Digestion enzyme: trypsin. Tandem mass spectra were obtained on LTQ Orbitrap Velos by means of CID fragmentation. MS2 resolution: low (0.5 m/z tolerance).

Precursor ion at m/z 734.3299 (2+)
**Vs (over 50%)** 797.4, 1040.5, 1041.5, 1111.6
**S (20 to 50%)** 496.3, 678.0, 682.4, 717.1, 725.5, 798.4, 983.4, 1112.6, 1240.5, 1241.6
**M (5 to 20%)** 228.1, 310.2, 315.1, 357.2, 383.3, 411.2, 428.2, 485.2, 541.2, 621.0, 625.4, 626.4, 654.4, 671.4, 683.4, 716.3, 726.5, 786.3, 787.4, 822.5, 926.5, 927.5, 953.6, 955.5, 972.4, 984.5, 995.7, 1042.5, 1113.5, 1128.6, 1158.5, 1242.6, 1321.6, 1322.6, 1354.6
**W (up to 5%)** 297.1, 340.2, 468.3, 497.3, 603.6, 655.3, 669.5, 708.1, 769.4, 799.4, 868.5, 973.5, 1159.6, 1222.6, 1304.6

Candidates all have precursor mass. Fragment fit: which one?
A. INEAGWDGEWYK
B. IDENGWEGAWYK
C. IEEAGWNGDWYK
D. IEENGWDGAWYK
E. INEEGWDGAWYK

A - INEAGWDGEWYK.

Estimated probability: 99%
Peak annotations:
mz,ion
228.1,b2
310.2,y2
340.2,b3-NH3
357.2,b3
411.2,b4-NH3
428.2,b4
468.3,b5-NH3
485.2,b5
496.3,y3
497.3,y3 13C
621.0,y10^2
625.4,y4
654.4,b6-NH3
655.3,b6-NH3 13C
671.4,b6
678.0,y11^2
682.4,y5
683.4,y5 13C
725.5,p-H2O^2
769.4,b7-NH3
786.3,b7
787.4,b7 13C
797.4,y6
798.4,y6 13C
955.5,b9-NH3
972.4,b9
973.5,b9 13C
983.4,y7
984.5,y7 13C
1040.5,y8
1041.5,y8 13C
1111.6,y9
1112.6,y9 13C
1158.5,b10
1159.6,b10 13C
1222.6,y10-H2O
1240.5,y10
1241.6,y10 13C
1304.6,b11-NH3
1321.6,b11
1322.6,b11 13C
1354.6,y11